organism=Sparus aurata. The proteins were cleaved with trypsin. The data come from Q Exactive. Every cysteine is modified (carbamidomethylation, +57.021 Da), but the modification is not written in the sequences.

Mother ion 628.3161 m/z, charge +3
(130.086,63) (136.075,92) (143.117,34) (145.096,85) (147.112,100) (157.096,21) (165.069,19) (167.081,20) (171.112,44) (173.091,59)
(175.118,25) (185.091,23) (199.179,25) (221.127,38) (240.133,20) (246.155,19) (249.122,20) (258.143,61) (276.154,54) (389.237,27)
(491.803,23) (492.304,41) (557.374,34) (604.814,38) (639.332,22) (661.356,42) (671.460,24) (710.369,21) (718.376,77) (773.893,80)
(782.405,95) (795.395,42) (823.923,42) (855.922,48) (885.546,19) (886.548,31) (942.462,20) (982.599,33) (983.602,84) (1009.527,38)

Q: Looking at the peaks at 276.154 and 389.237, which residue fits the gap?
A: They sit 113.083 apart, and that matches leucine or isoleucine (L/I) (residue mass 113.084).

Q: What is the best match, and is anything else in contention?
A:
1. ATM[Oxidation]QNLNDRLASYLEK: confident, 99%

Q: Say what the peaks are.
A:
130.086 y1-NH3+
136.075 Imm-Y
145.096 a2+
147.112 y1+
173.091 b2+
258.143 y2-H2O+
276.154 y2+
389.237 y3+
604.814 y10++
639.332 y5+
661.356 y11++
710.369 y6+
718.376 y12++
773.893 y13-NH3++
782.405 y13++
823.923 y14-CH4SO++
855.922 y14++